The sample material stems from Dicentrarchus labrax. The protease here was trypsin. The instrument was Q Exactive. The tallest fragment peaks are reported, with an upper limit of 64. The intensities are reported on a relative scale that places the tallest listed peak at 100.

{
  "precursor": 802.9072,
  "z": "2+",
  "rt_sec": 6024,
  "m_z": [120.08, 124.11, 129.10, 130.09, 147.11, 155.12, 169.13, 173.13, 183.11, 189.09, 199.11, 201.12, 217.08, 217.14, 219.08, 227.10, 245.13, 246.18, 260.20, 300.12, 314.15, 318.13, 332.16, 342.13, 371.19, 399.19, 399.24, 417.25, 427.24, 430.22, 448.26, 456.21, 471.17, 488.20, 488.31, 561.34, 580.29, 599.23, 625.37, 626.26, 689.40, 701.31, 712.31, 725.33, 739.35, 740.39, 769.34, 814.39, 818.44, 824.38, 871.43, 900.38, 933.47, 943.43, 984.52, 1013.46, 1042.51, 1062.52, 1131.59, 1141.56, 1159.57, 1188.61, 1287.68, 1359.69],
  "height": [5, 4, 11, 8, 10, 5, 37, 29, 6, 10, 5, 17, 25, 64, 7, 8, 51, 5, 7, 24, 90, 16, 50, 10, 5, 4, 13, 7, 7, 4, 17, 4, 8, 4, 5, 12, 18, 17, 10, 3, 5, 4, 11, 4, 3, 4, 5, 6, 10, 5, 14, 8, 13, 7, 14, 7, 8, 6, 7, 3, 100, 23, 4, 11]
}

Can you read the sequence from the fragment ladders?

Precursor: m/z 802.9072; charge: 2+; neutral mass: 1603.800 Da.

y series from the C-terminal end, starting value H2O + H+ (19.018):
y1 147.11: +128.09 = K
y2 246.18: +99.07 = V
y4 488.31: +242.13 = a gap consistent with E + L/I, or K + N
y5 625.37: +137.06 = H
y6 740.39: +115.02 = D
y7 871.43: +131.04 = M
y8 984.52: +113.09 = L/I
y9 1131.59: +147.07 = F
y10 1188.61: +57.02 = G
y11 1287.68: +99.07 = V
From: last y ion; to: whole peptide (MH+); difference: 317.13 = a gap consistent with M + W

b ladder from the N-terminus, baseline proton = 1.007:
b2 217.08: +216.07 = a gap consistent with D + T, or E + S
b3 318.13: +101.05 = T

What the steps support is [216.07 Da]TVGFLMDH[242.13 Da]VK; they leave the rest open. L = Leu or Ile.

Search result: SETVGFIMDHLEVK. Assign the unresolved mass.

SE weighs 216.075, for the gap of 216.07.
LE weighs 242.127, for the gap of 242.13.
Peptide mass: 1603.792 Da (calculated).

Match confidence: very high, 99%
Peaks accounted for:
- y1, 147.11
- y2, 246.18
- y4, 488.31
- y5, 625.37
- y6, 740.39
- y7, 871.43
- y8, 984.52
- y9, 1131.59
- y10, 1188.61
- y11, 1287.68
- b2, 217.08
- b3, 318.13
- y1-H2O, 129.10
- y1-NH3, 130.09
- b3-H2O, 300.12
- b4-H2O, 399.19
- b5-H2O, 456.21
- a2, 189.09
- int VGFI, 417.25
- Imm-F, 120.08
Apparently also in the isolation window: IMSIPEDEQIGMLK, charge 2, m/z 802.41; its peaks: b2 245.13, y2 260.20, b3 332.16, y4 448.26, y5 561.34, y6 689.40, y7 818.44, y8 933.47, y9 1062.52, y10 1159.57, y12 1359.69